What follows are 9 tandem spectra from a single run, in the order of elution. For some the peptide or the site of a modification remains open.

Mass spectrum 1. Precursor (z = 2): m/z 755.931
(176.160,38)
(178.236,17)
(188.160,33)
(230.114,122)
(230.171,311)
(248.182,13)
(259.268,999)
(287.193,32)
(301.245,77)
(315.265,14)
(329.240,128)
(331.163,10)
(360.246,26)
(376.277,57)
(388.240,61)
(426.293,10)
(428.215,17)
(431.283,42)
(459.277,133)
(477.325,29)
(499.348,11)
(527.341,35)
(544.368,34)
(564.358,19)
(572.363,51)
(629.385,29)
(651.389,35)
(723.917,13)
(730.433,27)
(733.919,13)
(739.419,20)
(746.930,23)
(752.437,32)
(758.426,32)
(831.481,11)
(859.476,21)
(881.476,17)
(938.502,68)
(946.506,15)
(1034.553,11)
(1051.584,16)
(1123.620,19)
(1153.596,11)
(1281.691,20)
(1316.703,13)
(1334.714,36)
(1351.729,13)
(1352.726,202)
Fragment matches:
tag ion	230.17
b3	459.28
y7	938.50
b2	388.24
y1	376.28
b4	572.36
a3	431.28
y4	651.39
a4	544.37
y5	752.44
b1	287.19
b6	758.43
b5	629.39
y2	477.33
a6	730.43
a2	360.25
b7	859.48
y3	564.36
y6	881.48
y8	1051.58
b8	946.51
a7	831.48
y8-17	1034.55
Proposed sequence: [+229.1629]-GTAIGETSSTK[+229.1629] selected as M+1, probability 99%
Modifications: a TMT 6/10/11-plex tag on the N-terminus and a TMT 6/10/11-plex tag on K11
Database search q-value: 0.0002
Taxon: Bacillus subtilis
Order not shown by the fragments: none

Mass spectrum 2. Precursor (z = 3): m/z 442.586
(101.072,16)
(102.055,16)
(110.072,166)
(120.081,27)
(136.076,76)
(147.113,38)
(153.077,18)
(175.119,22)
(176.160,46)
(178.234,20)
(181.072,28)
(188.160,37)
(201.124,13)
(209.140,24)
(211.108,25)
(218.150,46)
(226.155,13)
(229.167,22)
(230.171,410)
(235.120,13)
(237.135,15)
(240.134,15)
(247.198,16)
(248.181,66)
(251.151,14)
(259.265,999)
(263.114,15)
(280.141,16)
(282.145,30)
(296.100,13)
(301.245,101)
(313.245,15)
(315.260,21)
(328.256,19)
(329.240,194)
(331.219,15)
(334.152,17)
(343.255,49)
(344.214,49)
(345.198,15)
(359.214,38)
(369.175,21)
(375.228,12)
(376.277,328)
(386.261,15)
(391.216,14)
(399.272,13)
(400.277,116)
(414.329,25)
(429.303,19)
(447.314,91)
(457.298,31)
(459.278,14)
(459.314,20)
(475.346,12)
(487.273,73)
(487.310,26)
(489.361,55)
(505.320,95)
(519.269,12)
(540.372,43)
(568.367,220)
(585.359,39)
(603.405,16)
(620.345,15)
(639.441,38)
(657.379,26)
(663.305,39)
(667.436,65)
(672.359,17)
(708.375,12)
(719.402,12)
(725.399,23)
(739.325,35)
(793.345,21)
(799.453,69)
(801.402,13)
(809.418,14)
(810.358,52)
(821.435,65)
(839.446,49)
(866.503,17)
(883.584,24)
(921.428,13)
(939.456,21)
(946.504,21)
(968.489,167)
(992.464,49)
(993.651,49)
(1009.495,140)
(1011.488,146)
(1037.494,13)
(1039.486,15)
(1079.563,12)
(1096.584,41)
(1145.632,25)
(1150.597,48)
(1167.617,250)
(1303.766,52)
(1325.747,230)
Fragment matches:
tag ion	230.17
y1	376.28
y2	505.32
immonium Y	136.08
b2	487.27
b1	359.21
b4	657.38
y2-18	487.31
y4	725.40
immonium E	102.06
immonium Q	101.07
a1	331.22
a2	459.28
y4-17	708.38
Proposed sequence: [+229.1629]-EQLGYEK[+229.1629] selected as M+1, probability 85%
Modifications: a TMT 6/10/11-plex tag on the N-terminus and a TMT 6/10/11-plex tag on K7
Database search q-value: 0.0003
Taxon: Bacillus subtilis
Order not shown by the fragments: none

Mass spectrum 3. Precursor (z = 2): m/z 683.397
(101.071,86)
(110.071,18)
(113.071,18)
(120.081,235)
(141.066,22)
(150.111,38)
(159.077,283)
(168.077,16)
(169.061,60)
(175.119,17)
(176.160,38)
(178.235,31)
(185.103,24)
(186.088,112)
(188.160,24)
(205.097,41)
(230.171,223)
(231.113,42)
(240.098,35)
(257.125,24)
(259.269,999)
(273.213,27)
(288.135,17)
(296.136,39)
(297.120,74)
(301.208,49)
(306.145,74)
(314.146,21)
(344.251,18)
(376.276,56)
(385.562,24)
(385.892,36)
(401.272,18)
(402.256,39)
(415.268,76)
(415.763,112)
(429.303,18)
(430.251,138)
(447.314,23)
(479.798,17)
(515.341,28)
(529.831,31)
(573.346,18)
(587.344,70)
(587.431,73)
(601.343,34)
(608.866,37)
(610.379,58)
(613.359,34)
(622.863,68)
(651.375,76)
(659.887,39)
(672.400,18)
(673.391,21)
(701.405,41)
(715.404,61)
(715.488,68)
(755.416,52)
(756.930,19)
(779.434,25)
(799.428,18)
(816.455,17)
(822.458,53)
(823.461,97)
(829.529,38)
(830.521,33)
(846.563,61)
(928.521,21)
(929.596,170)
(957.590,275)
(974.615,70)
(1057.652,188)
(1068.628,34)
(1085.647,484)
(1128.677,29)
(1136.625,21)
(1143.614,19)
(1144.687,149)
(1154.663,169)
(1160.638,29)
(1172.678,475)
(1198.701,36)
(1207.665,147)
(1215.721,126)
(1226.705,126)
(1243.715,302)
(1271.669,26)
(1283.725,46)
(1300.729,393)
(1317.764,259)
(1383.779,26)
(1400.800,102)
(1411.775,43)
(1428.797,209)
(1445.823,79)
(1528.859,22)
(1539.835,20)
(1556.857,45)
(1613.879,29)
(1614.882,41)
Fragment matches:
tag ion	230.17
b2	430.25
y5 iso1	823.46
y3	610.38
y1	376.28
y5	822.46
b5	755.42
b1	301.21
a2	402.26
a3	515.34
a1	273.21
y2	447.31
y2-18	429.30
Proposed sequence: [+229.1629]-AELPDYAK[+229.1629] selected as M+1, probability 70%

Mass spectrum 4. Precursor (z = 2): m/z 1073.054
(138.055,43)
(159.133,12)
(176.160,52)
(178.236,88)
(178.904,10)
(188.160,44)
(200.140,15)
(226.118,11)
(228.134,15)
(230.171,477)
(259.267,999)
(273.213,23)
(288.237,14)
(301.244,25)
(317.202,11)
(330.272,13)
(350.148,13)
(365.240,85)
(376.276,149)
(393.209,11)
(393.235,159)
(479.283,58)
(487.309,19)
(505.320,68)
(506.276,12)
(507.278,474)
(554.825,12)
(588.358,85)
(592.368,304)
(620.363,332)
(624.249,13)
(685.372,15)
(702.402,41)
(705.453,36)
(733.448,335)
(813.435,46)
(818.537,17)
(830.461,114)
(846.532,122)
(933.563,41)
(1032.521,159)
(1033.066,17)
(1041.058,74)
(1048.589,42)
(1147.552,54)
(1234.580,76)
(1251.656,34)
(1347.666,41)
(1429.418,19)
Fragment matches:
tag ion	230.17
b2	507.28
b4	733.45
b3	620.36
a3	592.37
y7-64	1032.52
b1	393.24
y1	376.28
b5	846.53
y5-64	830.46
y3-64	588.36
a1	365.24
y9-64	1234.58
y2	505.32
a2	479.28
y8-64	1147.55
b7	1048.59
b6	933.56
y4-64	702.40
y10-64	1347.67
a4	705.45
y2-18	487.31
a5	818.54
int NI-28	200.14
int NI	228.13
Proposed sequence: [+229.1629]-YNIILSN[+0.9840]SDQNM[+15.9949]EK[+229.1629] selected as M+1, probability 80%

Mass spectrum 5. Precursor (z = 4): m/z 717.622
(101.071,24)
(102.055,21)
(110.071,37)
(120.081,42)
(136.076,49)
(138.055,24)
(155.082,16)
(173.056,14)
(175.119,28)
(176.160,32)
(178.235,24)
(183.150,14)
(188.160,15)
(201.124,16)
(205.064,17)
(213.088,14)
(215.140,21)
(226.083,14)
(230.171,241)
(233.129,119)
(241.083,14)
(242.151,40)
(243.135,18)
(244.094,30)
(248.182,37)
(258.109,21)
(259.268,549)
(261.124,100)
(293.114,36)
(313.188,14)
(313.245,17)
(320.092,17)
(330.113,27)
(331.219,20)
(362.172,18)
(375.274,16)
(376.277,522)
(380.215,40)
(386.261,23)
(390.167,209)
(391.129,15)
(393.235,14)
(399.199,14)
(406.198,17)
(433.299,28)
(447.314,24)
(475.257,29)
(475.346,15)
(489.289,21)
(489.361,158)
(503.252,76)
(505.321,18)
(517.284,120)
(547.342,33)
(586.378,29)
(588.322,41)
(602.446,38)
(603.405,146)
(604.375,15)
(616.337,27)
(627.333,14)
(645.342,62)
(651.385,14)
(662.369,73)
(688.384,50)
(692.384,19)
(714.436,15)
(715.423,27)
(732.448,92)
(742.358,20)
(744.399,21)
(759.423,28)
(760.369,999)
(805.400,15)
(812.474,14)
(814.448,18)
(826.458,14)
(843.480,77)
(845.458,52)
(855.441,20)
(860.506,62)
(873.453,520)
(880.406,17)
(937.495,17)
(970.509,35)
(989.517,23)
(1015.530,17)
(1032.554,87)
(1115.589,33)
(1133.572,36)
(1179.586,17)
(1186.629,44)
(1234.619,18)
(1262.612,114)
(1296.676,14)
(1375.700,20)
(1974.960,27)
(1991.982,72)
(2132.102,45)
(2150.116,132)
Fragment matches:
b6	760.37
y1	376.28
b7	873.45
tag ion	230.17
int PYE	390.17
y2	489.36
y3	603.41
b3	517.28
int PY-28	233.13
b10	1262.61
int PY	261.12
y4	732.45
y7	1032.55
y5-17	843.48
int LPYE	503.25
b5	645.34
y5	860.51
a7	845.46
immonium Y	136.08
y9-64	1186.63
b4	588.32
int LQ	242.15
b9	1133.57
int YE	293.11
b8	970.51
y8-64	1115.59
int DQ	244.09
y3-17	586.38
int PYEIL	616.34
y4-17	715.42
immonium Q	101.07
immonium E	102.06
int PYEILQ	744.40
a3	489.29
int QE	258.11
int EI-28	215.14
b6-18	742.36
b1	331.22
b7-18	855.44
b11	1375.70
a10	1234.62
int EI	243.14
int M[+15.9949]GD	320.09
y7-17	1015.53
int M[+15.9949]G	205.06
y8	1179.59
int YEI	406.20
y4-18	714.44
int AM[+15.9949]GD	391.13
b5-18	627.33
int GD	173.06
int LQA	313.19
Proposed sequence: [+229.1629]-TGEAGDLPYEILQAM[+15.9949]GDQENIK[+229.1629] selected as M+1, probability 98%
Modifications: a TMT 6/10/11-plex tag on the N-terminus, oxidation on M15 and a TMT 6/10/11-plex tag on K22
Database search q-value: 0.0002
Taxon: Bacillus subtilis
Order not shown by the fragments: G2-E3, L12-A14, G16-D17

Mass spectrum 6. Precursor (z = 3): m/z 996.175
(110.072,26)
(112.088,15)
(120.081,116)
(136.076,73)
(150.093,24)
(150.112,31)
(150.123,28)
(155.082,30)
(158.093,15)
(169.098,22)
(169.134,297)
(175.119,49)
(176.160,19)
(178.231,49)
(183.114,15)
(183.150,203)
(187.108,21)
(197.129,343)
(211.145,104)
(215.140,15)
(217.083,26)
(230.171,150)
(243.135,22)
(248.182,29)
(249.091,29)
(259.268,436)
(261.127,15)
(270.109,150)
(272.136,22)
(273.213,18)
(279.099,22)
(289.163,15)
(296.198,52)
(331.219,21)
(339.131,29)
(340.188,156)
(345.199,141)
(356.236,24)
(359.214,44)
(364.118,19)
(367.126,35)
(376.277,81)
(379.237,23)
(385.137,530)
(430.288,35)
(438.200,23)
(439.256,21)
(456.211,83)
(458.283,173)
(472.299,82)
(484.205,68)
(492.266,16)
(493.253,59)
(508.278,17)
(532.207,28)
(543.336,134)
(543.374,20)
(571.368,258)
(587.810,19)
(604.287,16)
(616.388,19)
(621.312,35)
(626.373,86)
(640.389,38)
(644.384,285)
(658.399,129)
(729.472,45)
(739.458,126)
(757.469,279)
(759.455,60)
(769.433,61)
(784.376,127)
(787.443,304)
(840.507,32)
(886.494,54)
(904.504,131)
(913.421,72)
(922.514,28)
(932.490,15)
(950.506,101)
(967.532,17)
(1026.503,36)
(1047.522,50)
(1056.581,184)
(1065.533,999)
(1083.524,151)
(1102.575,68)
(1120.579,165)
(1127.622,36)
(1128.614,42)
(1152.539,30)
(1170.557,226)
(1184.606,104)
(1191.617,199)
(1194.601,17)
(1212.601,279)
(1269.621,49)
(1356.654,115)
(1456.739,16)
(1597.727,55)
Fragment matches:
b4	644.38
b5	757.47
y10	1170.56
b9	1191.62
b8-64	1056.58
b8	1120.58
int PIE	340.19
y9	1083.52
tag ion	230.17
b3	543.34
b6	904.50
y6	784.38
b5-18	739.46
immonium F	120.08
y12	1356.65
b4-18	626.37
b2	472.30
immonium Y	136.08
y7	913.42
b8-18	1102.58
y4	493.25
b6-18	886.49
y11	1269.62
y1	175.12
a5	729.47
b1	359.21
y8	1026.50
b9-64	1127.62
y5	621.31
b6-64	840.51
y10-18	1152.54
y2-17	272.14
int PIEV	439.26
a1	331.22
int M[+15.9949]TD	364.12
a4	616.39
y5-17	604.29
immonium R-17	112.09
y2	289.16
y1-17	158.09
Proposed sequence: [+229.1629]-ELATIM[+15.9949]TDAPIEVSVSGLEYQGFNR selected as M+1, probability 99%
Modifications: a TMT 6/10/11-plex tag on the N-terminus and oxidation on M6
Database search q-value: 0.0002
Taxon: Bacillus subtilis
Order not shown by the fragments: T7-D8, P10-V13, G22-F23

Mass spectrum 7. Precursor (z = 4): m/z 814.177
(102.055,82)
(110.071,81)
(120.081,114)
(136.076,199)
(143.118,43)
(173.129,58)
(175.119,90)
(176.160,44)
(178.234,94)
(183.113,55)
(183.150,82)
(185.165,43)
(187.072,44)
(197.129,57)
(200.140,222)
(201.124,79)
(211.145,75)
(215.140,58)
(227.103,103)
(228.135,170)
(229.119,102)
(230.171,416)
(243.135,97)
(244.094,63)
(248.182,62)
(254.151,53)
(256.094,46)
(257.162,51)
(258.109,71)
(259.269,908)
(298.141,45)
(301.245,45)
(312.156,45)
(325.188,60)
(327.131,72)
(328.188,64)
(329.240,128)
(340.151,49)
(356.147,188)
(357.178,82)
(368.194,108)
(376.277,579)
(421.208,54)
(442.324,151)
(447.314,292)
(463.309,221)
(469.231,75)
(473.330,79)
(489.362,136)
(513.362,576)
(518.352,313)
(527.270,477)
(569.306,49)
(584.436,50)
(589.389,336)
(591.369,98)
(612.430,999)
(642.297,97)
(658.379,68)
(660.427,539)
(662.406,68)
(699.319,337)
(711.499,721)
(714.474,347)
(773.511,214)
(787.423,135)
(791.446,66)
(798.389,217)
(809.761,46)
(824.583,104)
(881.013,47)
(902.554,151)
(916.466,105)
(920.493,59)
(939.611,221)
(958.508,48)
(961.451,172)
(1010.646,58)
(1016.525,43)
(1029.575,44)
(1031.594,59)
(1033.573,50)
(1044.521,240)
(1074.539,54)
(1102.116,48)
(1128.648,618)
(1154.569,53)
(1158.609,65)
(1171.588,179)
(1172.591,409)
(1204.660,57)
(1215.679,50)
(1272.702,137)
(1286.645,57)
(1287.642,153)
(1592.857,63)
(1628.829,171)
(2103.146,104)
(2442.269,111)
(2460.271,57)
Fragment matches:
b4	612.43
b5	711.50
b3	513.36
y4	527.27
tag ion	230.17
y6	699.32
b7	939.61
y7	798.39
immonium Y	136.08
y10	1171.59
y8	961.45
b2	442.32
b1	329.24
b6	824.58
y5	642.30
y1	175.12
int LDAG	357.18
immonium E	102.06
immonium H	110.07
int NDP	327.13
int VLD	328.19
int DAG	244.09
b8	1010.65
y9	1074.54
y10-17	1154.57
a4	584.44
a1	301.25
Proposed sequence: [+229.1629]-VLAVVLDAGTN[+0.9840]QESLLNDPLYVGN[+0.9840]QHSR, probability 45% / [+229.1629]-VLAVVLDAGTNQESLLN[+0.9840]DPLYVGN[+0.9840]QHSR, probability 30% / [+229.1629]-VLAVVLDAGTNQ[+0.9840]ESLLNDPLYVGN[+0.9840]QHSR, probability 10% / [+229.1629]-VLAVVLDAGTNQESLLNDPLYVGN[+0.9840]QHSR selected as M+1, probability 10%
Taxon: Bacillus subtilis

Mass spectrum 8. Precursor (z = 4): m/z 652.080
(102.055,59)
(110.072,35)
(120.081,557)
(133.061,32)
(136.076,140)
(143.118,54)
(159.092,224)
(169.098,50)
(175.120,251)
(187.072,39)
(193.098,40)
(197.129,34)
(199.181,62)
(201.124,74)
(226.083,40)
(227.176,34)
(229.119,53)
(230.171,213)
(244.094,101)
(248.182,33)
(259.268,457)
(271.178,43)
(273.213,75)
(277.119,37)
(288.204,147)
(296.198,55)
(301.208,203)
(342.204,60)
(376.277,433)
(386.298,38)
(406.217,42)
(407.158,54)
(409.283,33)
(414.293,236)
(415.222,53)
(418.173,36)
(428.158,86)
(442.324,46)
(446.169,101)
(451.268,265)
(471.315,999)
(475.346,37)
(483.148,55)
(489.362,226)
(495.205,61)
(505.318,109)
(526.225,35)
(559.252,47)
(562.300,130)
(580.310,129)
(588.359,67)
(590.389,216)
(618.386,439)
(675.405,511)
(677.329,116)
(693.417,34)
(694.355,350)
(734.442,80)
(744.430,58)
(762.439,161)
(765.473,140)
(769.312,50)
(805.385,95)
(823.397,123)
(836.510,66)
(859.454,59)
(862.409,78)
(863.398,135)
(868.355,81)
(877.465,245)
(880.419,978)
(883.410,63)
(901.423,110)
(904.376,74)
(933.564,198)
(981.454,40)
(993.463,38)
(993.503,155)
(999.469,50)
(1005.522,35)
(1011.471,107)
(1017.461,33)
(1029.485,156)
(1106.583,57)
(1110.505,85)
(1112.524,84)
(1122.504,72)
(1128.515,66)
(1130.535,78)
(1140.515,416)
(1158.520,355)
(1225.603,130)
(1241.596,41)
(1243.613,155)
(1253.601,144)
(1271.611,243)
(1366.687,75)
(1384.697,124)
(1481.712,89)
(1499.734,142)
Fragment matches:
b3	471.32
y7	880.42
immonium F	120.08
b5	675.41
b4	618.39
b9-18	1140.52
b9	1158.52
y5	694.36
y3	451.27
y1	175.12
b7	877.47
b10	1271.61
b2	414.29
a4	590.39
tag ion	230.17
b1	301.21
b6	762.44
a10	1243.61
y8	993.50
y2	288.20
b10-18	1253.60
b12	1499.73
immonium Y	136.08
y7-17	863.40
y4-18	562.30
y4	580.31
b11	1384.70
y6	823.40
y5-17	677.33
int DQ	244.09
y6-18	805.39
b12-18	1481.71
a6	734.44
a9	1130.54
y7-18	862.41
a1	273.21
b11-18	1366.69
int LD-28	201.12
int IL-28	199.18
int E[+23.9581]ILD	495.21
int ILD	342.20
immonium E	102.06
b7-18	859.45
b6-18	744.43
y9	1106.58
int NEY	407.16
int LD	229.12
y2-17	271.18
int GE	187.07
a2	386.30
b8	1005.52
int IL	227.18
Proposed sequence: [+229.1629]-ALGFGSDQEILDLIGENEYLR + an aluminium ion in place of three protons (+23.958 Da) (site open), probability 90%
Taxon: Bacillus subtilis

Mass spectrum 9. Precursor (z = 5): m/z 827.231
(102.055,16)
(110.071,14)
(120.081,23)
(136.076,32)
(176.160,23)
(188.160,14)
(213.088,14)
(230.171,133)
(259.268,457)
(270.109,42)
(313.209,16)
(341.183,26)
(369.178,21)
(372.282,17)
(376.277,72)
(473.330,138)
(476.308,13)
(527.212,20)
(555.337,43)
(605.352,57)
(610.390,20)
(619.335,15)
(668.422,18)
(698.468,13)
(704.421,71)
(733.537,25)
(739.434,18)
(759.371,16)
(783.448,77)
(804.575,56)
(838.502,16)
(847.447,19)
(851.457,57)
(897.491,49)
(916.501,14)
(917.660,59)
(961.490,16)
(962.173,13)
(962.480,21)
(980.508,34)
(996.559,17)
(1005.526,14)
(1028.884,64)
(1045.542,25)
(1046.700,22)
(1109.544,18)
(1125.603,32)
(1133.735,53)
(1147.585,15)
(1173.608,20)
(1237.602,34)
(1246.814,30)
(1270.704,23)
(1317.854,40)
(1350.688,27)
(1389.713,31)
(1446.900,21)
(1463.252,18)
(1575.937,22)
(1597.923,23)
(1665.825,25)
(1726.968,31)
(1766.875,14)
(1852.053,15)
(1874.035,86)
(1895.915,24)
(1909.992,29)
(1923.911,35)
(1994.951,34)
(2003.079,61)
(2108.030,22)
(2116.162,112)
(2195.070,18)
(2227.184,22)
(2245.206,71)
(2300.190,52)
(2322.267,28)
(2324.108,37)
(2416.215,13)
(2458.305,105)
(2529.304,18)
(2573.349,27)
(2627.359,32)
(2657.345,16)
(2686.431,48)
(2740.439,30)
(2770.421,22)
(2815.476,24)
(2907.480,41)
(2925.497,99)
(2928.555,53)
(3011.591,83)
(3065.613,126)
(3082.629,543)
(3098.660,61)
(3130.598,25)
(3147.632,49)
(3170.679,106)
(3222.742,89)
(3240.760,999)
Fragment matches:
y2	473.33
tag ion	230.17
y1	376.28
b4	704.42
b5	851.46
b3	605.35
y19	2300.19
b9	1237.60
b6	980.51
immonium Y	136.08
y16	1909.99
b10	1350.69
b7-64	1045.54
y9	1270.70
immonium F	120.08
y3	610.39
b9-64	1173.61
y4	739.43
b7	1109.54
immonium E	102.06
y5	838.50
b6-64	916.50
immonium H	110.07
b2	476.31
Proposed sequence: [+229.1629]-FVEVM[+15.9949]EEAGLPNGVLNYIPGDGAEIGDFLVEHPK[+229.1629] selected as M+2, probability 60% / [+229.1629]-FVEVM[+15.9949]EEAGLPN[+0.9840]GVLNYIPGDGAEIGDFLVEHPK[+229.1629] selected as M+1, probability 25%
The 1 Da shift has two readings: isotope or deamidation.
Taxon: Bacillus subtilis

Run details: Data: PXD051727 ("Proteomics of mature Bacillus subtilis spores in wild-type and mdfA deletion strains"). The sample was taken from Bacillus subtilis PY79. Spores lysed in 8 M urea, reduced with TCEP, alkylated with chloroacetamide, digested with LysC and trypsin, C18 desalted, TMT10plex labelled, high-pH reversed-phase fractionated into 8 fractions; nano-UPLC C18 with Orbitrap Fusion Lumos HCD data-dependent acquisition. Experimental condition: strain: PY79; material: mature spores; extract: high pH reversed-phase peptide fraction; fraction: 3. Digestion enzyme: trypsin.